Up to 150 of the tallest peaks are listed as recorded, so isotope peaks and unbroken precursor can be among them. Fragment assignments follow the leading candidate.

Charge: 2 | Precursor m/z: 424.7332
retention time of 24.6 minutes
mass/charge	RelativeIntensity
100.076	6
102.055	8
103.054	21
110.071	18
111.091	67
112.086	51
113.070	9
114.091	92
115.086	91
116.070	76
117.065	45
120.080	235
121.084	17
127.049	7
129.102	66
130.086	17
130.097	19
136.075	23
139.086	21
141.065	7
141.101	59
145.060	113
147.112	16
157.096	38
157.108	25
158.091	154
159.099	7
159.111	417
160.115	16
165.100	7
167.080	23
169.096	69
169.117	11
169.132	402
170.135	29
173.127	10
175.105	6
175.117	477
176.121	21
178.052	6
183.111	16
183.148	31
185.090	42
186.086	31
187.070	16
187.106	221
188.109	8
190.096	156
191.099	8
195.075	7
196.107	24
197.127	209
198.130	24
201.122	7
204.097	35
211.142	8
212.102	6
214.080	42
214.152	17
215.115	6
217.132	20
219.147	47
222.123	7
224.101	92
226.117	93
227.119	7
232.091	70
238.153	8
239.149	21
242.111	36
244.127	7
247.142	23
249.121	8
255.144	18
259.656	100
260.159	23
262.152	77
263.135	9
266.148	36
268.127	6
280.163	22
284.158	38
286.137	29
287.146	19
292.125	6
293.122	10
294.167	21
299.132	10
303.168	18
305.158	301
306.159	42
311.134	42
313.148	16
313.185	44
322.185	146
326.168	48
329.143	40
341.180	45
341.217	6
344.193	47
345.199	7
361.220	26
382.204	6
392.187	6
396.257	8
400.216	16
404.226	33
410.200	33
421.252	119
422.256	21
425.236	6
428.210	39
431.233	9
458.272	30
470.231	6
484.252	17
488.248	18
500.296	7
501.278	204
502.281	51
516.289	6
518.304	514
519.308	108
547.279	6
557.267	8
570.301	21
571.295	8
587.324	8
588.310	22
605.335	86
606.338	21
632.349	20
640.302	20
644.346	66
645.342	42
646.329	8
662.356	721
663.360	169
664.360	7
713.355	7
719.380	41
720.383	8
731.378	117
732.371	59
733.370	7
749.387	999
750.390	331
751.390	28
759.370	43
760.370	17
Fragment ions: 112.086 is Imm-R-NH3; 117.065 is int SG-CO; 120.080 is Imm-F; 121.084 is Imm-F 13C; 127.049 is int SG-H2O; 145.060 is int SG; 157.096 is int SP-CO; 157.108 is y1-H2O; 158.091 is y1-NH3; 159.111 is a2; 160.115 is a2 13C; 167.080 is int SP-H2O; 169.096 is b2-H2O; 169.132 is int PV-CO; 170.135 is int PV-CO 13C; 175.117 is y1; 176.121 is y1 13C; 185.090 is int SP; 187.106 is b2; 188.109 is b2 13C; 197.127 is int PV; 198.130 is int PV 13C; 214.080 is int SGS-H2O; 219.147 is int VF-CO; 224.101 is int GSP-H2O; 226.117 is b3-H2O; 227.119 is b3-H2O 13C; 232.091 is int SGS; 242.111 is int GSP; 244.127 is b3; 247.142 is int VF; 259.656 is y4^2+; 260.159 is y4^2+ 13C; 266.148 is int SPV-H2O; 284.158 is int SPV; 294.167 is y5-H2O^2+; 303.168 is y5^2+; 305.158 is y2-NH3; 306.159 is y2-NH3 13C; 313.148 is b4-H2O; 322.185 is y2; 329.143 is int SGSP; 341.180 is int GSPV; 344.193 is int PVF; 345.199 is int PVF 13C; 400.216 is a5; 404.226 is y3-NH3; 410.200 is b5-H2O; 421.252 is y3; 422.256 is y3 13C; 428.210 is b5; 500.296 is y4-H2O; 501.278 is y4-NH3; 502.281 is y4-NH3 13C; 518.304 is y4; 519.308 is y4 13C; 587.324 is y5-H2O; 588.310 is y5-NH3; 605.335 is y5; 606.338 is y5 13C; 644.346 is y6-H2O; 662.356 is y6; 663.360 is y6 13C; 664.360 is y6 13C2; 731.378 is y7-H2O; 749.387 is y7; 750.390 is y7 13C; 751.390 is y7 13C2
Top hit: VSGSPVFR
Confidence: very high, 99%
PTMs: none
Elemental formula: C38H61N11O11
Calculated monoisotopic mass: 847.4552 Da
Intensity explained: 80%
Bond coverage: 7 of 7
From protein: Exopolysaccharide phosphotransferase SCO2594 (SCO2594, Q9L1I2)
Protein positions: 174-181
Organism: Streptomyces coelicolor
Observed mass: 847.452 Da

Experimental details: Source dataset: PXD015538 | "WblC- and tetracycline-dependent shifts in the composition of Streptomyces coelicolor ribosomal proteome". This one is from Streptomyces coelicolor A3(2). Recorded for this sample: strain: A3(2); material: 70S ribosome fraction; genotype: wblC deletion mutant; treatment: tetracycline; dose: 0.25 µg/ml; time: 2 h. The digest was prepared with trypsin. Note that the data were acquired on Q Exactive with HCD fragmentation.